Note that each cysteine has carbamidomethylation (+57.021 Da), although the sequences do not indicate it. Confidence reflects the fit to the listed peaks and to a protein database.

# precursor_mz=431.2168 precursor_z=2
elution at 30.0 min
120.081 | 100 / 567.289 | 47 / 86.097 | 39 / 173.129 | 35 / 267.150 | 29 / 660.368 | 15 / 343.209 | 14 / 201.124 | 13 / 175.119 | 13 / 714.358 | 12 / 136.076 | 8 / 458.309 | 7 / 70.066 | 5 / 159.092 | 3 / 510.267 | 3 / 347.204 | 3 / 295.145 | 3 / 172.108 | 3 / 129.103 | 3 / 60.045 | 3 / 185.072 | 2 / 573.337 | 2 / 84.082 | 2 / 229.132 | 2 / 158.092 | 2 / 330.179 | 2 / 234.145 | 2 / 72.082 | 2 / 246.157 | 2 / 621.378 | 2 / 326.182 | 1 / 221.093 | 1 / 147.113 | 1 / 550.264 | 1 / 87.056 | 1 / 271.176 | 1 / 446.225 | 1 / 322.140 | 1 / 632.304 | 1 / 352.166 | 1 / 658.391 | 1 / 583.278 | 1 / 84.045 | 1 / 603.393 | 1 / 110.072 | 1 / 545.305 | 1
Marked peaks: 175.119 = y1 +R; 246.157 = y2 +A; 347.204 = y3 +T; 510.267 = y4 +Y; 567.289 = y5 +G; 714.358 = y6 +F; 295.145 = b2 +FF; 352.166 = b3 +G; 158.092 = y1-NH3; 229.132 = y2-NH3; 330.179 = y3-NH3; 550.264 = y5-NH3; 267.150 = a2; 221.093 = int(GY); 322.140 = int(GYT); 120.081 = Imm-F; 136.076 = Imm-Y
Proposed peptide: FFGYTAR
P(correct): 99%
Modifications: none
Molecular formula: C42H56N10O10
Precursor mass error: +1.1 ppm
Share of listed intensity explained: 58%
Bonds covered: 6 of 6
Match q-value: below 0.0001
Protein match: Peptidyl-tRNA hydrolase (pth, Q7N5A1)
Protein positions: 46-52
Organism: Photorhabdus laumondii

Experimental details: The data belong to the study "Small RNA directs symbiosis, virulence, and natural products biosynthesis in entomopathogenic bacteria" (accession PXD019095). Species sampled: Photorhabdus laumondii. Digested with trypsin. The instrument in this experiment was Q Exactive.